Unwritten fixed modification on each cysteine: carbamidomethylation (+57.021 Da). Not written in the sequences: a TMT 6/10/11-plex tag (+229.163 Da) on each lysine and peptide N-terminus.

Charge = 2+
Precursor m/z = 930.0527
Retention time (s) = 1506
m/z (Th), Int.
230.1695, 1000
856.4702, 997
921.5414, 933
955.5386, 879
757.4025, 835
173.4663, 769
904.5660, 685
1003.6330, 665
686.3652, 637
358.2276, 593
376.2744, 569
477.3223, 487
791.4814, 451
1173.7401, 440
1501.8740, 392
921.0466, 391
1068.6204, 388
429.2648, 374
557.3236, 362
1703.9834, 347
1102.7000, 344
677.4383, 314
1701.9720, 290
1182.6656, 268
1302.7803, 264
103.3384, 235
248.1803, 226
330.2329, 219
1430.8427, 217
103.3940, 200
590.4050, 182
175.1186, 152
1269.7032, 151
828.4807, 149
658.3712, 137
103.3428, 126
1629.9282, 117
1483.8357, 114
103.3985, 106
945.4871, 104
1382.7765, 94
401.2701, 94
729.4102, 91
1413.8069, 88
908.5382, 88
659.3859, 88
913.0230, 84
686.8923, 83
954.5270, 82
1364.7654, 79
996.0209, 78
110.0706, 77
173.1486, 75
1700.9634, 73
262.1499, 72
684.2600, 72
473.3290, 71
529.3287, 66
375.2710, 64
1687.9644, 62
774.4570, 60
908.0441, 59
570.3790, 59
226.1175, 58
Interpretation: QAQEAVVLNSLTK
Posterior probability: 0.99
PTMs: only the fixed ones; Chemical formula: C76[13C]8H145N19[15N]2O25; Calculated mass: 1858.0930 Da; Error: -1.1 ppm; Intensity explained: 78%; Bonds covered: 12 of 12; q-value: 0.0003; Order not fixed by the main ion series: none
Explained peaks: 230.1695 = whole tag, 856.4702 = b6, 921.5414 = p-17(2+), 955.5386 = b7, 757.4025 = b5, 904.5660 = y6, 1003.6330 = y7, 686.3652 = b4, 358.2276 = b1, 376.2744 = y1, 477.3223 = y2, 791.4814 = y5, 1173.7401 = y9, 1501.8740 = y12, 921.0466 = p-18(2+), 1068.6204 = b8, 429.2648 = b2, 557.3236 = b3, 1102.7000 = y8, 677.4383 = y4, 1182.6656 = b9, 1302.7803 = y10, 330.2329 = a1, 1430.8427 = y11, 590.4050 = y3, 1269.7032 = b10, 828.4807 = a6, 658.3712 = a4, 1483.8357 = b12, 1382.7765 = b11, 401.2701 = a2, 729.4102 = a5, 1413.8069 = y11-17, 1364.7654 = b11-18, 529.3287 = a3, 774.4570 = y5-17

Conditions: Species of origin: Thermochaetoides thermophila. Experimental condition: strain: CGMCC 3.17990; material: mycelium; medium: CCM medium; time: 3 days growth; temperature: 30, 50 and 55 °C mixed in one TMT set; fraction: 8. Digestion of the proteins employed trypsin. Acquisition details: instrument Q Exactive Plus, fragmentation HCD.